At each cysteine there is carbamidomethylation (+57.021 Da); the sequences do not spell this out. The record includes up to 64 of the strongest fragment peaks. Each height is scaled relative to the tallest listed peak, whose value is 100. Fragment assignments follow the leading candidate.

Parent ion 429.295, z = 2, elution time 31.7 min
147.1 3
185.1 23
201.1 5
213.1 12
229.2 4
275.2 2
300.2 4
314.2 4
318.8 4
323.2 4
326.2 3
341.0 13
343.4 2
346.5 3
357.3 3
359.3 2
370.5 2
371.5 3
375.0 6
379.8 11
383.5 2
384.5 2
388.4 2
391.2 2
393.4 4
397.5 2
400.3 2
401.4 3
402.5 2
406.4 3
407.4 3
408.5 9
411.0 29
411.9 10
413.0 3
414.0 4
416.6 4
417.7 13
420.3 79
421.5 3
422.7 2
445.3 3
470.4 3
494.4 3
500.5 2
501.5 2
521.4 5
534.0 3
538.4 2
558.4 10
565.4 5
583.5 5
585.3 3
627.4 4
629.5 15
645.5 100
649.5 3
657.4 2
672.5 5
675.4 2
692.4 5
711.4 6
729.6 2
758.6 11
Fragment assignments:
- 645.5: y6
- 420.3: parent-H2O++
- 185.1: a2
- 213.1: b2
- 379.8: y7++
- 758.6: y7
- 558.4: y5
- 711.4: b7
- 565.4: b6-H2O
- 583.5: b6
- 627.4: y6-H2O
- 300.2: b3
- 147.1: y1
- 470.4: b5
- 357.3: b4
- 388.4: y3
- 275.2: y2
Assignment: VLSGLIKK
Probability: 99%
PTMs: none | Intensity explained: 57% | Cleavages seen: 7 of 7 | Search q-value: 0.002

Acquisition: Source species: Staphylococcus aureus subsp. aureus str. Newman. Cleavage enzyme: trypsin. The experiment used CID for fragmentation. The fragment scans are low resolution (about ±0.5 m/z).